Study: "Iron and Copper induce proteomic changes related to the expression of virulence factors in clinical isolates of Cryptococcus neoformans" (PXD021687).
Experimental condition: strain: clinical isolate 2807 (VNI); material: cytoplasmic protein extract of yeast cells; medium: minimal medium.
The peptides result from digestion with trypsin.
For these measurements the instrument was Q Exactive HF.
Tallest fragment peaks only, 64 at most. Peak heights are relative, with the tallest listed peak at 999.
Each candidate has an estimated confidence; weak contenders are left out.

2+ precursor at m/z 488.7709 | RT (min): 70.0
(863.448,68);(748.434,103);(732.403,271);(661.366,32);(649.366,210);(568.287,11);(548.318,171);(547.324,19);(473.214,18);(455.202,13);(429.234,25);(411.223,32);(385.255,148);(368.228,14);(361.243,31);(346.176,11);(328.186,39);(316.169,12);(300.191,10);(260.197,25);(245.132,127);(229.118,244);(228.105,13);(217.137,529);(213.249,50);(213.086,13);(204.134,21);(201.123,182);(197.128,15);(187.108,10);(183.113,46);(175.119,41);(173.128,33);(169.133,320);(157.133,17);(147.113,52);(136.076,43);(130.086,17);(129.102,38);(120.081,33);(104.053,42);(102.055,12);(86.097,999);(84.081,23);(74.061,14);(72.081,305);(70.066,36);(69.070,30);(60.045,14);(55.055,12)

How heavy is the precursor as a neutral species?
Take the m/z, subtract 1.00728, multiply what remains by 2, and you get 975.527 Da.

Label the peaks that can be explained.
T immonium = 74.06 | K-NH3 immonium = 84.08 | L/I immonium = 86.10 | M immonium = 104.05 | y1-H2O = 129.10 | y1-NH3 = 130.09 | y1 = 147.11 | a2 = 217.14 | b2 = 245.13 | y2 = 260.20 | b3 = 316.17 | y3 = 361.24 | int(ANWT) = 473.21 | y4 = 547.32 | y5 = 661.37 | y6 = 732.40 | y7 = 863.45

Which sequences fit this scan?
IMANWTLK
Est. probability: 0.90

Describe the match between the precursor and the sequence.
Calculated m/z 488.7679 implies an error of +6.2 ppm.

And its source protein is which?
Aminopeptidase 2 (CNAG_04009, J9VLP9), residues 595 to 602.

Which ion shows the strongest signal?
m/z 86.097 is labelled L/I immonium, which refers to the immonium ion of leucine or isoleucine.

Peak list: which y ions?
y1, y2, y3, y4, y5, y6 and y7.